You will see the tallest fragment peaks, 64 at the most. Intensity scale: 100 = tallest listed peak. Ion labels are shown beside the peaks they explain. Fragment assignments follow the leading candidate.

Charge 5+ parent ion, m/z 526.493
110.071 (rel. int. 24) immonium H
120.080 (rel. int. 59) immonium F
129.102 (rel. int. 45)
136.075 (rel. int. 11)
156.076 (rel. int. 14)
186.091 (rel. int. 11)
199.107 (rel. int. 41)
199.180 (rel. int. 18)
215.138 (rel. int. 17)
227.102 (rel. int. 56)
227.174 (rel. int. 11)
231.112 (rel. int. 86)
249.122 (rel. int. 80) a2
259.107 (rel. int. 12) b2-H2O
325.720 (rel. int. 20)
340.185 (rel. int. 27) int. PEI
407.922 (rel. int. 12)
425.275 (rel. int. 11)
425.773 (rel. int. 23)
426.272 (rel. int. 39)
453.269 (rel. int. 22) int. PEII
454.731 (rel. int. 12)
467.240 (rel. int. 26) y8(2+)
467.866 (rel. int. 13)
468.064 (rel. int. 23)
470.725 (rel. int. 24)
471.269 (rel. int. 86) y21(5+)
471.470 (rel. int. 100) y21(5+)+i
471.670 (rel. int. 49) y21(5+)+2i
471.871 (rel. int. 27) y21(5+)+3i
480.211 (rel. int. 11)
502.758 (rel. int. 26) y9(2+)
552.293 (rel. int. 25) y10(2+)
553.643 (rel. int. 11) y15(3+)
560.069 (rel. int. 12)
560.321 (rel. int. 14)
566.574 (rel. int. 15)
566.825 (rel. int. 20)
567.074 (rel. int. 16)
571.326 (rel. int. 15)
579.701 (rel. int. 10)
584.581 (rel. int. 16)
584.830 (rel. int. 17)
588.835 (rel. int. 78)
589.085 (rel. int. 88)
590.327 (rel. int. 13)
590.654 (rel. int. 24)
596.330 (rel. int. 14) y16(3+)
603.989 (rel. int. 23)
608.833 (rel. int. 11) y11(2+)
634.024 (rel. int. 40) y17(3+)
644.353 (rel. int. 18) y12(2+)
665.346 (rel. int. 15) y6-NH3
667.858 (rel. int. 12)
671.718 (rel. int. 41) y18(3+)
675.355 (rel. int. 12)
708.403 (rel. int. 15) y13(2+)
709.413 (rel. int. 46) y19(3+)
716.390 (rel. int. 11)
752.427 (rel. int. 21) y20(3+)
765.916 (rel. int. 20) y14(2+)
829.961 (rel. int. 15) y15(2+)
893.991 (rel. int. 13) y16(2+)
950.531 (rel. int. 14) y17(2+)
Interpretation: EFPEIIIQKDKAIVAHNRHGNKA
Confidence: very high
Chemical formula: C117H190N36O33; Monoisotopic mass: 2627.4296 Da; Matched intensity: 49%; Bond coverage: 14 of 22

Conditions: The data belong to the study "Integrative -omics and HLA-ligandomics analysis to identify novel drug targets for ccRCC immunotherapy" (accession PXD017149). Organism(s): Homo sapiens. HLA class I (W6/32) and class II (Tü39, L243) peptide complexes immunoaffinity purified from tissue; peptides analysed by reversed-phase nanoLC-MS/MS on LTQ Orbitrap, five technical replicates per sample; Proteome Discoverer search, unspecific cleavage, 5% FDR. Conditions of this sample: material: tumor tissue; clinical group: clear cell renal cell carcinoma; extract: HLA class II peptides (Tü39 and L243 immunoprecipitation). The peptides were not produced by a protease digestion step. Acquisition details: instrument LTQ Orbitrap, fragmentation HCD.